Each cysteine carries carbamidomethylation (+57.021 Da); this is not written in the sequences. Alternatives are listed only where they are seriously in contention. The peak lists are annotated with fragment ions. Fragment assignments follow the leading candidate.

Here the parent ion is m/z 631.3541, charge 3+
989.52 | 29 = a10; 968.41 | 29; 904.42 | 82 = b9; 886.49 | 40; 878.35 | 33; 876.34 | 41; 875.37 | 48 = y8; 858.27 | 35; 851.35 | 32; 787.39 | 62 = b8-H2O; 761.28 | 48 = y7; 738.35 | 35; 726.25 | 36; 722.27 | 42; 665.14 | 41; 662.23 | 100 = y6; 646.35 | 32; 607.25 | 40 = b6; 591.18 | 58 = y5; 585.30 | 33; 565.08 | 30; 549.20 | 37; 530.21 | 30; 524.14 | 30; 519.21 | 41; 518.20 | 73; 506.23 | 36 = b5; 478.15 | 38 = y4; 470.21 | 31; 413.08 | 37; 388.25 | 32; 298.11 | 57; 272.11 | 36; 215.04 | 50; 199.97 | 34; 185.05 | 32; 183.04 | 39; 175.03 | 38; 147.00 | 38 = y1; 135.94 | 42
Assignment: AAILHTPTVLNVALDSEK [99%]
Mods: none
Chemical formula: C84H142N22O27
From protein: Flavin-dependent dehydrogenase (Tery_1762, Q114Q2)
Order taken from the database: A1-H5, P7-V9, D15-E17

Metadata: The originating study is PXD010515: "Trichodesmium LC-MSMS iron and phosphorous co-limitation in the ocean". Source species: Trichodesmium erythraeum IMS101. Conditions of this sample: strain: IMS101. Digestion: trypsin. The instrument used was Orbitrap Fusion. Fragments were measured at unit resolution, so match them within 0.5 m/z.